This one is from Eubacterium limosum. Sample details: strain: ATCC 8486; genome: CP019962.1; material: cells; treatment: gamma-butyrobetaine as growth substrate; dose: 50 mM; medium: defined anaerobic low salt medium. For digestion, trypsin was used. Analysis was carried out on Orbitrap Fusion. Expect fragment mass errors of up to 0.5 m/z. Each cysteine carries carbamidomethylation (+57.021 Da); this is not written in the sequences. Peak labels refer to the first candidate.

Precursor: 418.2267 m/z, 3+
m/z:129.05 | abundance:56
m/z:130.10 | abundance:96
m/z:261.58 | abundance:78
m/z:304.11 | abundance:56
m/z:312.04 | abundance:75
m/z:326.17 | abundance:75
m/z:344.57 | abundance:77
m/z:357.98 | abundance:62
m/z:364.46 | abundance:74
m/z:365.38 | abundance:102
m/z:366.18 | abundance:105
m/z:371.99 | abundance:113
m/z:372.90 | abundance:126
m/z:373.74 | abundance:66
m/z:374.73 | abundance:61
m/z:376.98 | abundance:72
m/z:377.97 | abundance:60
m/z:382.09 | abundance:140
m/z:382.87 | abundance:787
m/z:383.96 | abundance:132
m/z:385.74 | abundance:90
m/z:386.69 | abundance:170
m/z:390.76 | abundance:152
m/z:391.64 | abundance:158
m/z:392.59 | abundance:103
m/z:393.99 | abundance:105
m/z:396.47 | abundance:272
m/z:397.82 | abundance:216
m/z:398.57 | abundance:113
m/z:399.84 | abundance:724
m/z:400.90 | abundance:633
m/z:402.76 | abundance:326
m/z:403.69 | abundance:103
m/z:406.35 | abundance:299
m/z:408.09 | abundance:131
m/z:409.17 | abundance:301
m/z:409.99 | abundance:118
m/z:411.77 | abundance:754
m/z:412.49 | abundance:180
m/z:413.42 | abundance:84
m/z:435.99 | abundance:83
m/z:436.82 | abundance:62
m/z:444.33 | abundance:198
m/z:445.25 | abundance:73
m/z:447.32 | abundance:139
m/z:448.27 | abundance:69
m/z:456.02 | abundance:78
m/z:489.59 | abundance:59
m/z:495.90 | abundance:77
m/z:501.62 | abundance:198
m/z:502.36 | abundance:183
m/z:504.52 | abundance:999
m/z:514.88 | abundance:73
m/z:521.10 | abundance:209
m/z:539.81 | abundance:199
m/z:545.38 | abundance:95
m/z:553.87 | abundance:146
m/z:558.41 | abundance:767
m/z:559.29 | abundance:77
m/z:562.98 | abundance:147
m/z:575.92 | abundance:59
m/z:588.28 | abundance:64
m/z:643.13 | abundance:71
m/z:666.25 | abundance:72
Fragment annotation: y7^2 at 444.33, y8^2 +D at 501.62, y9^2 +I at 558.41, b5^2 at 326.17, b6^2 +I at 382.87, b7^2 +E at 447.32, b8^2 +N at 504.52, b9^2 +V at 553.87, y1-17 at 130.10, b3 or y6^2 at 366.18, precursor-18^3 at 412.49
Proposed peptide: HIDREIENVK
Match confidence: almost certain
Other contenders: nothing close
PTMs: none | Elemental formula: C53H89N17O18 | Precursor mass error: +0.9 ppm | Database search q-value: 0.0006 | Source protein: Polyphosphate kinase (ppk, A0ABT5UNV0) | Protein positions: 525-534 | Observed mass: 1251.658 Da